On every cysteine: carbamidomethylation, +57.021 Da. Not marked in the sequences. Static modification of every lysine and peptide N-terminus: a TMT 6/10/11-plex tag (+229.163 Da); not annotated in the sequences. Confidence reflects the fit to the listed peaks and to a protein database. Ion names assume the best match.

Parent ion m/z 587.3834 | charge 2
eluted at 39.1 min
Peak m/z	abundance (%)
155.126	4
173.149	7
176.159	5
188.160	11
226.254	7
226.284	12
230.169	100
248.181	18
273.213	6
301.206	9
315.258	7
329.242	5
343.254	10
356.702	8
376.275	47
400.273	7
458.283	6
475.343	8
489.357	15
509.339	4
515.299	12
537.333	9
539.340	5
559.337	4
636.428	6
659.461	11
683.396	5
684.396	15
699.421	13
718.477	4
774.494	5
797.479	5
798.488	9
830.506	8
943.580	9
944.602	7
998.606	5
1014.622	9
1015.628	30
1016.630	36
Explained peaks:
- y1 +K, 376.275
- y2 +V, 475.343
- y4 +AL, 659.461
- y5 +D, 774.494
- b1 +A, 301.206
- b2 +V, 400.273
- b3 +D, 515.299
- b5 +AL, 699.421
- b6 +V, 798.488
- a1, 273.213
- intact tag, 230.169
First choice: AVDALVK
Match probability: 90%
Next best: none
Chemical formula: C48[13C]8H98N10[15N]2O14; Calculated monoisotopic mass: 1172.7535 Da; Precursor error: -1.0 ppm; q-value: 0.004; Precursor neutral mass: 1172.752 Da

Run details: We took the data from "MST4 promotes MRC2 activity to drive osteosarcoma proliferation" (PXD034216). Organism of origin: Homo sapiens. Sample details: strain: SaOS-2; material: osteosarcoma cells; tmt mix: MST4 overexpression and empty vector control, three replicates each. Enzyme: trypsin. Acquisition: HCD on Orbitrap Fusion.